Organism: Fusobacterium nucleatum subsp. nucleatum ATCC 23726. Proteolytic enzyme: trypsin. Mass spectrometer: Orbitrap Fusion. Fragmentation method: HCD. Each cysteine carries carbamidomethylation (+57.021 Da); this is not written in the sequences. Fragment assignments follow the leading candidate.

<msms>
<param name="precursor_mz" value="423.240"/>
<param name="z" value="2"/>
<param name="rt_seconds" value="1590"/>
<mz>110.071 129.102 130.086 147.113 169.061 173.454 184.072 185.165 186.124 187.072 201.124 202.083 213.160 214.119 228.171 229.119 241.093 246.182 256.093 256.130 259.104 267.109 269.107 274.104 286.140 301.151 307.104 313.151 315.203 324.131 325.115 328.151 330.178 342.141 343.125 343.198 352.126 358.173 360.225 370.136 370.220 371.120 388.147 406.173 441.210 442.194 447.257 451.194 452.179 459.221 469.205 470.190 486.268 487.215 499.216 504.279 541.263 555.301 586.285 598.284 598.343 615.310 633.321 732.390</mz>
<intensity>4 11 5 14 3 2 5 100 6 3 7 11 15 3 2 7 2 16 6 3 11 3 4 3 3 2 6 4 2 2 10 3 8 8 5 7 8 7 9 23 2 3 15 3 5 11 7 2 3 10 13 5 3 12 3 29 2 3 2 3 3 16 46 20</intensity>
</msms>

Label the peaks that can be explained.
185.165,a2
633.321,y6
504.279,y5
732.390,y7
246.182,y2
615.310,y6-H2O
213.160,b2
388.147,int(EGSN)
147.113,y1
259.104,int(GSN)
202.083,int(SN)
129.102,y1-H2O
360.225,y3
447.257,y4
201.124,int(VE-CO)
358.173,int(GSNV)
229.119,int(VE)
343.198,y3-NH3
186.124,int(NV-CO)
256.093,int(EGS-H2O)
130.086,y1-NH3
184.072,int(SN-H2O)
274.104,int(EGS)
187.072,int(EG)
169.061,int(EG-H2O)
286.140,int(VEG)
214.119,int(NV)
486.268,y5-H2O
241.093,int(GSN-H2O)
301.151,int(SNV)
228.171,y2-H2O

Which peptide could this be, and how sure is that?
IVEGSNVK (firm)

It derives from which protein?
Triosephosphate isomerase (tpiA, Q8RDX7), residues 53 to 60.

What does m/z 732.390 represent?
That's y7 at m/z 732.390, in other words the last 7 residues (VEGSNVK), charge 1+.